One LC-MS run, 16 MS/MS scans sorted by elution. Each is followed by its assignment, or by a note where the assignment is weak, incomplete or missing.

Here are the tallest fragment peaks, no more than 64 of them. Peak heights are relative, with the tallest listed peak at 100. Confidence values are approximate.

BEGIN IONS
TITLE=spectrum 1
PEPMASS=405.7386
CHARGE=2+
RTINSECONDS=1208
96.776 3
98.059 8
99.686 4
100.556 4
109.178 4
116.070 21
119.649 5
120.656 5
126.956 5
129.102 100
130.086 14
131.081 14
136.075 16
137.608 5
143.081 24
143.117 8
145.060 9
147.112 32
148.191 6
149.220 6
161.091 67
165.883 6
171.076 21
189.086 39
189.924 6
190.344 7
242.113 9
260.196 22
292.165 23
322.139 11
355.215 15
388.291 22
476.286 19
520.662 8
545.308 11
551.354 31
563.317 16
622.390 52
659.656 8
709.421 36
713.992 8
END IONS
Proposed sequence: TSAYKLK (confidence 0.99)
Mass error: -2.5 ppm
Ions assigned: 129.102 [y1-H2O]; 130.086 [y1-NH3]; 136.075 [imm. Y]; 147.112 [y1]; 161.091 [a2]; 171.076 [b2-H2O]; 189.086 [b2]; 242.113 [b3-H2O]; 260.196 [y2]; 292.165 [internal YK]; 322.139 [internal SAY]; 355.215 [y6^2+]; 388.291 [y3]; 476.286 [internal AYKL]; 551.354 [y4]; 622.390 [y5]; 709.421 [y6]

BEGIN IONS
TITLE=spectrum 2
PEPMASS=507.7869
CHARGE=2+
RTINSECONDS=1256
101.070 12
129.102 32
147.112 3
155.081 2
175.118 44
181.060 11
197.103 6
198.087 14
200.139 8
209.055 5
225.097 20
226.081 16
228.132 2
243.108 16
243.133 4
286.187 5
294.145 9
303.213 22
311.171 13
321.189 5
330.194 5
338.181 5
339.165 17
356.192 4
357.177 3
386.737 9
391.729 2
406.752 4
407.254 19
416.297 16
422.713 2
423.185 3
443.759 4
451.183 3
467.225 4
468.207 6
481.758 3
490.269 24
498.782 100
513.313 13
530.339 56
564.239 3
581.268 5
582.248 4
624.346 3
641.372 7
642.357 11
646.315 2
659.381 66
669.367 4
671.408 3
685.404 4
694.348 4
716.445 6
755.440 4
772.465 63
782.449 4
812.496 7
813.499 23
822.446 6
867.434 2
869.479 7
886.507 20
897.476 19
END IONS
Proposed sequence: QNLENIKR (confidence 0.99)
Mass error: -2.5 ppm
Ions assigned: 101.070 [a1]; 175.118 [y1]; 200.139 [internal NL-CO]; 225.097 [b2-H2O]; 226.081 [b2-NH3]; 228.132 [internal NL]; 243.108 [b2]; 243.133 [internal LE]; 286.187 [y2-NH3]; 303.213 [y2]; 321.189 [y5-H2O^2+]; 330.194 [y5^2+]; 338.181 [b3-H2O]; 339.165 [b3-NH3]; 356.192 [b3]; 357.177 [internal NLE]; 386.737 [y6^2+]; 416.297 [y3]; 443.759 [y7^2+]; 467.225 [b4-H2O]; 468.207 [b4-NH3]; 498.782 [precursor-H2O^2+]; 513.313 [y4-NH3]; 530.339 [y4]; 581.268 [b5-H2O]; 582.248 [b5-NH3]; 641.372 [y5-H2O]; 642.357 [y5-NH3]; 659.381 [y5]; 694.348 [b6-H2O]; 755.440 [y6-NH3]; 772.465 [y6]; 822.446 [b7-H2O]; 869.479 [y7-NH3]; 886.507 [y7]

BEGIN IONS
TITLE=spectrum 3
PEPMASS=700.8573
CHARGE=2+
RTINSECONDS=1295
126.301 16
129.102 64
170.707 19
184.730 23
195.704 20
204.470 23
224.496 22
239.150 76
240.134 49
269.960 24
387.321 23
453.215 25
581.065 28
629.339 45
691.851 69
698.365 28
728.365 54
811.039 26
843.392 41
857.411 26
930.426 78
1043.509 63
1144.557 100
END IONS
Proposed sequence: QKTLSDENVNPR (confidence 0.90)
Mass error: -3.9 ppm
Ions assigned: 239.150 [b2-H2O]; 240.134 [b2-NH3]; 691.851 [precursor-H2O^2+]; 728.365 [y6]; 843.392 [y7]; 930.426 [y8]; 1043.509 [y9]; 1144.557 [y10]

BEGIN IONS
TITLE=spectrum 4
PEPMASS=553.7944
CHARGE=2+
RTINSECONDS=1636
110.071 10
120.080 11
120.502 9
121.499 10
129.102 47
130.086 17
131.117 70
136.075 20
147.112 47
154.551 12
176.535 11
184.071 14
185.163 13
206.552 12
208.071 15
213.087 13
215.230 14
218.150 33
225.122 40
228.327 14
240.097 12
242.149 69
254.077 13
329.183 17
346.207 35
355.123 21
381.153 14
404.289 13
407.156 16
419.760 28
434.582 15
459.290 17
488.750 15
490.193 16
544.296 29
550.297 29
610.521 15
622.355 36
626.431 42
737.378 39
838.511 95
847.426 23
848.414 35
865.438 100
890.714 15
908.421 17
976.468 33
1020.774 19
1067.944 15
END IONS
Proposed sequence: LQQDYLQAK (confidence 0.99)
Mass error: -2.3 ppm
Ions assigned: 129.102 [y1-H2O]; 130.086 [y1-NH3]; 136.075 [imm. Y]; 147.112 [y1]; 218.150 [y2]; 225.122 [b2-NH3]; 242.149 [b2]; 329.183 [y3-NH3]; 346.207 [y3]; 407.156 [internal QDY]; 459.290 [y4]; 622.355 [y5]; 737.378 [y6]; 847.426 [y7-H2O]; 848.414 [y7-NH3]; 865.438 [y7]; 976.468 [y8-NH3]

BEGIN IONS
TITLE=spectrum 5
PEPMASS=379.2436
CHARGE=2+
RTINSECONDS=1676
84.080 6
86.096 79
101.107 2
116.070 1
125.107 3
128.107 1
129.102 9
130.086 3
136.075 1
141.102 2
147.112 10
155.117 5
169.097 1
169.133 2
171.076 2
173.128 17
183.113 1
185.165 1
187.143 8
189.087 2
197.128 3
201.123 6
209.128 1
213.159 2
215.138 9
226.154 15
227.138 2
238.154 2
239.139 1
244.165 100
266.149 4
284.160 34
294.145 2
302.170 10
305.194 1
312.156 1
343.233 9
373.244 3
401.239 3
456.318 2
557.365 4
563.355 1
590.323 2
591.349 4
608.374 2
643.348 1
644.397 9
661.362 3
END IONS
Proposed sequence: LSTLVPK (confidence 0.99)
Mass error: -2.5 ppm
Ions assigned: 84.080 [imm. K-NH3]; 86.096 [imm. L/I]; 101.107 [imm. K]; 129.102 [y1-H2O]; 130.086 [y1-NH3]; 147.112 [y1]; 169.133 [internal VP-CO]; 171.076 [internal ST-H2O]; 173.128 [a2]; 183.113 [b2-H2O]; 185.165 [internal LV-CO]; 187.143 [internal TL-CO]; 189.087 [internal ST]; 197.128 [internal VP]; 201.123 [b2]; 213.159 [internal LV]; 215.138 [internal TL]; 226.154 [y2-H2O]; 227.138 [y2-NH3]; 244.165 [y2]; 284.160 [b3-H2O]; 302.170 [b3]; 343.233 [y3]; 401.239 [internal STLV]; 456.318 [y4]; 557.365 [y5]; 644.397 [y6]

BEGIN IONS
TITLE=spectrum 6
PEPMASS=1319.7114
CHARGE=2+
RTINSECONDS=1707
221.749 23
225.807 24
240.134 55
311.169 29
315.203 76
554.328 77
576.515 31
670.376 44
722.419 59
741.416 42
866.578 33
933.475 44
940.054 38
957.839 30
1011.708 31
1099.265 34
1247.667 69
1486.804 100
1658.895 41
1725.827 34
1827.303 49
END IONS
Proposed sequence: IIEKGEAPAATAPAAPAQQTPAPAAPAK (confidence 0.90)
Mass error: -1.7 ppm
Ions assigned: 240.134 [internal APA]; 311.169 [internal APAA]; 315.203 [y3]; 554.328 [y6]; 670.376 [b6]; 722.419 [y8]; 741.416 [b7]; 1247.667 [y13]; 1486.804 [y16]; 1658.895 [y18]

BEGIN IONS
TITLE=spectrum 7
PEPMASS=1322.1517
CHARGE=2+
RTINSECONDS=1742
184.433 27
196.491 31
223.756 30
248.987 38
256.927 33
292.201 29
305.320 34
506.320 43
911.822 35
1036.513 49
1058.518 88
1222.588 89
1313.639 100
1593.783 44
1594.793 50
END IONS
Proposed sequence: NTALQHSQAVNKEWGNVQTAYQR (confidence 0.60)
Ions assigned: 1036.513 [y9]; 1058.518 [y18^2+]; 1222.588 [y10]; 1313.639 [precursor-NH3^2+]; 1593.783 [y13]; 1594.793 [y13 isotope]

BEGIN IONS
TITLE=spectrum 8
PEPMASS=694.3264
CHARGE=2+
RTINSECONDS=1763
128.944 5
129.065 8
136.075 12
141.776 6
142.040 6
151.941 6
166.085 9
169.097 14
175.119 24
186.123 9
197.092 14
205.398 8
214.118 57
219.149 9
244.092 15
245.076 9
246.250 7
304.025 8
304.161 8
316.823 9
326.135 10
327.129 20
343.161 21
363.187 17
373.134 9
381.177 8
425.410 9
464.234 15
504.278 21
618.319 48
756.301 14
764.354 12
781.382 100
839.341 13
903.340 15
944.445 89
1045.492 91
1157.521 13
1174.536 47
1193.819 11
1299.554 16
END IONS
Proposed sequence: VNETYYNSIER (confidence 0.99)
Mass error: -2.4 ppm
Ions assigned: 136.075 [imm. Y]; 175.119 [y1]; 186.123 [a2]; 197.092 [b2-NH3]; 214.118 [b2]; 244.092 [internal NE]; 304.161 [y2]; 326.135 [b3-NH3]; 343.161 [b3]; 504.278 [y4]; 618.319 [y5]; 764.354 [y6-NH3]; 781.382 [y6]; 944.445 [y7]; 1045.492 [y8]; 1174.536 [y9]

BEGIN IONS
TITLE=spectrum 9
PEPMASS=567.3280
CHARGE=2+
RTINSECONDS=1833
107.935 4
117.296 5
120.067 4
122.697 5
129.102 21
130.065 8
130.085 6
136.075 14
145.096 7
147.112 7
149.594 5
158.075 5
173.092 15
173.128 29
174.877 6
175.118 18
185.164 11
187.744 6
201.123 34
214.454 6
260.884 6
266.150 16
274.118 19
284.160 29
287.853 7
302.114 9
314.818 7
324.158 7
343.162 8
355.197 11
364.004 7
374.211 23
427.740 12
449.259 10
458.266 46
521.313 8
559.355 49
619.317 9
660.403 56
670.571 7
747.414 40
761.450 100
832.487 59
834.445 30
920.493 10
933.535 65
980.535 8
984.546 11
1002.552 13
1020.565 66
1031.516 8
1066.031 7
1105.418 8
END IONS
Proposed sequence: ISTATTGTILR (confidence 0.99)
Mass error: -3.3 ppm
Ions assigned: 145.096 [internal TA-CO]; 173.092 [internal TA]; 173.128 [a2]; 175.118 [y1]; 201.123 [b2]; 284.160 [b3-H2O]; 355.197 [b4-H2O]; 458.266 [y9-H2O^2+]; 559.355 [y5]; 660.403 [y6]; 761.450 [y7]; 832.487 [y8]; 933.535 [y9]; 1002.552 [y10-H2O]; 1020.565 [y10]

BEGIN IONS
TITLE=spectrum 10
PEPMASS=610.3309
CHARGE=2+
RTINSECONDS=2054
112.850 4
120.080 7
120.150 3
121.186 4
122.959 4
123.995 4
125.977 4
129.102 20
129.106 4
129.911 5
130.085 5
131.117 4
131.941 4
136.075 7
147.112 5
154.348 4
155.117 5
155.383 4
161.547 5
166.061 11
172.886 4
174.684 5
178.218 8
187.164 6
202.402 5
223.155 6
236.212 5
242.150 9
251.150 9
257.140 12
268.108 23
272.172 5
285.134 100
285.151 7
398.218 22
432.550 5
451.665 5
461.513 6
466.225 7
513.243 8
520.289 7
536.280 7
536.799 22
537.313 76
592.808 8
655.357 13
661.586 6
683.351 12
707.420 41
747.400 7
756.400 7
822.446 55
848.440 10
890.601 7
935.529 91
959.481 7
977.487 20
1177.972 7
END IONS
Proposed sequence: FHLDGIPPAPR (confidence 0.99)
Mass error: -3.0 ppm
Ions assigned: 120.080 [imm. F]; 223.155 [internal HL-CO]; 251.150 [internal HL]; 257.140 [a2]; 272.172 [y2]; 285.134 [b2]; 398.218 [b3]; 513.243 [b4]; 520.289 [y5-NH3]; 536.799 [y10^2+]; 537.313 [y5]; 655.357 [a6]; 683.351 [b6]; 707.420 [y7]; 822.446 [y8]; 935.529 [y9]

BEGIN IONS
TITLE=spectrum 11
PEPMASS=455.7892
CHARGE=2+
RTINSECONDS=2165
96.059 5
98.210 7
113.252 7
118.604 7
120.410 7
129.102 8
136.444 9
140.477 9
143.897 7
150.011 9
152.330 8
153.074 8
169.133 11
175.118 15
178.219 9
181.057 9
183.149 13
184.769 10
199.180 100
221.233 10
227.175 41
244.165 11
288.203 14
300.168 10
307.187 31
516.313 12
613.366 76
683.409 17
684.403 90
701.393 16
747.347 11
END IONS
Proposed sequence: LIAPVELR (confidence 0.99)
Mass error: -1.0 ppm
Ions assigned: 175.118 [y1]; 199.180 [a2]; 227.175 [b2]; 288.203 [y2]; 307.187 [y5^2+]; 516.313 [y4]; 613.366 [y5]; 684.403 [y6]

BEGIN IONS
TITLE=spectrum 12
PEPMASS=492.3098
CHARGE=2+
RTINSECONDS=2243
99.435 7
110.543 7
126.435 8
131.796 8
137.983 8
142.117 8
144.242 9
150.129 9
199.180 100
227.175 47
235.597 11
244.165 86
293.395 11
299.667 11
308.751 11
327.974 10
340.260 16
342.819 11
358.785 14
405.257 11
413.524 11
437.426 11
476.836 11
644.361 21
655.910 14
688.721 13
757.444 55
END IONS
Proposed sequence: LILLTADPK (confidence 0.90)
Mass error: -1.3 ppm
Ions assigned: 199.180 [a2]; 227.175 [b2]; 244.165 [y2]; 340.260 [b3]; 644.361 [y6]; 757.444 [y7]

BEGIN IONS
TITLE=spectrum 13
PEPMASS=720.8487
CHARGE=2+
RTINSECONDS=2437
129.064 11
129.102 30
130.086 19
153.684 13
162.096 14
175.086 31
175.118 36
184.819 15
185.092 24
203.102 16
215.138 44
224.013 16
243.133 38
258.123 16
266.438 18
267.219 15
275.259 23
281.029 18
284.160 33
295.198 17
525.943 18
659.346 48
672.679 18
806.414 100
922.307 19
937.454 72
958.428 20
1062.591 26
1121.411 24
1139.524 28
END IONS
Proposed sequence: TTVWM(+15.99)FGGEIQR (confidence 0.80); else TTVW(+15.99)MFGGEIQR (confidence 0.10)
The fragments leave the site open.
Ions assigned, taking the likeliest candidate: 175.118 [y1]; 185.092 [b2-H2O]; 203.102 [b2]; 284.160 [b3-H2O]; 659.346 [y6]; 806.414 [y7]; 1139.524 [y9]

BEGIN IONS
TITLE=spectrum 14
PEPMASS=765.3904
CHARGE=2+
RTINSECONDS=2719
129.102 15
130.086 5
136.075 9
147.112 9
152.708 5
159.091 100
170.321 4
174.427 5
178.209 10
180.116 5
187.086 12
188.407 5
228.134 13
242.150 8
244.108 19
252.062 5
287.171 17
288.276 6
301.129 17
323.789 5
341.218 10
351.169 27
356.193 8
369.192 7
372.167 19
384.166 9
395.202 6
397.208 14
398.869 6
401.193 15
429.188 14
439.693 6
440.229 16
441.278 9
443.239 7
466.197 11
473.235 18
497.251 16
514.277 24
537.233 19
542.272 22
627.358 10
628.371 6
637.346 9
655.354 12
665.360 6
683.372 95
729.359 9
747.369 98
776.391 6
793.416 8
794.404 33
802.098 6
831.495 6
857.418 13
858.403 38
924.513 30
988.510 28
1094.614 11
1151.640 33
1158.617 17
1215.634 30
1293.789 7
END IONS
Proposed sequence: AGWGGLLQPLADGM(+15.99)K (confidence 0.99)
Mass error: -3.0 ppm
Ions assigned: 129.102 [y1-H2O]; 130.086 [y1-NH3]; 147.112 [y1]; 159.091 [imm. W]; 228.134 [internal GGL]; 242.150 [internal LQ]; 244.108 [internal GW]; 287.171 [y3-CH4SO]; 301.129 [internal GWG]; 341.218 [internal GGLL]; 351.169 [y3]; 372.167 [b4]; 397.208 [internal PLAD]; 401.193 [a5]; 429.188 [b5]; 466.197 [y4]; 473.235 [y5-CH4SO]; 514.277 [a6]; 537.233 [y5]; 542.272 [b6]; 627.358 [a7]; 637.346 [b7-H2O]; 655.354 [b7]; 683.372 [y7-CH4SO]; 729.359 [y7-H2O]; 747.369 [y7]; 857.418 [y8-H2O]; 858.403 [y8-NH3]; 924.513 [y9-CH4SO]; 988.510 [y9]; 1094.614 [y11-CH4SO]; 1151.640 [y12-CH4SO]; 1158.617 [y11]; 1215.634 [y12]

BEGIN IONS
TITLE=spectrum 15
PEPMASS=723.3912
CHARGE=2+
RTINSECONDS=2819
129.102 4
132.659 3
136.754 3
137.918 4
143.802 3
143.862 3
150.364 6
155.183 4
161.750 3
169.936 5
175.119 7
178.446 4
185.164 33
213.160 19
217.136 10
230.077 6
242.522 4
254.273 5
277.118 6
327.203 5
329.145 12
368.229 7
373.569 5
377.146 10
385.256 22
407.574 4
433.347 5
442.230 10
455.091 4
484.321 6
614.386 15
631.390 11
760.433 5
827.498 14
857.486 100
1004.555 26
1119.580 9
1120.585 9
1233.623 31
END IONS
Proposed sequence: IVNDFPEFVPIR (confidence 0.99)
Mass error: -2.5 ppm
Ions assigned: 175.119 [y1]; 185.164 [a2]; 213.160 [b2]; 230.077 [internal ND]; 277.118 [internal EF]; 327.203 [b3]; 329.145 [internal VND]; 368.229 [y3-NH3]; 377.146 [internal NDF]; 385.256 [y3]; 442.230 [b4]; 484.321 [y4]; 631.390 [y5]; 760.433 [y6]; 857.486 [y7]; 1004.555 [y8]; 1119.580 [y9]; 1120.585 [y9 isotope]; 1233.623 [y10]

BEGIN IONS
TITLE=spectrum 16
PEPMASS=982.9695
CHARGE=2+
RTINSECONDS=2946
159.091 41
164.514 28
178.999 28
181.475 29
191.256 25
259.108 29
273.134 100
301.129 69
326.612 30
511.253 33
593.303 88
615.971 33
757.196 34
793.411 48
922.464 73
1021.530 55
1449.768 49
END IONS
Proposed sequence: NWDTADQLVESINGFQK (confidence 0.90)
Mass error: -1.6 ppm
Ions assigned: 159.091 [imm. W]; 273.134 [a2]; 301.129 [b2]; 593.303 [y5]; 793.411 [y7]; 922.464 [y8]; 1021.530 [y9]

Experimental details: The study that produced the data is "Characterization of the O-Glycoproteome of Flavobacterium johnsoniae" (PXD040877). Organism(s): Flavobacterium johnsoniae UW101. Peptides were produced with trypsin as the protease. Tandem mass spectra were obtained on Orbitrap Fusion Lumos.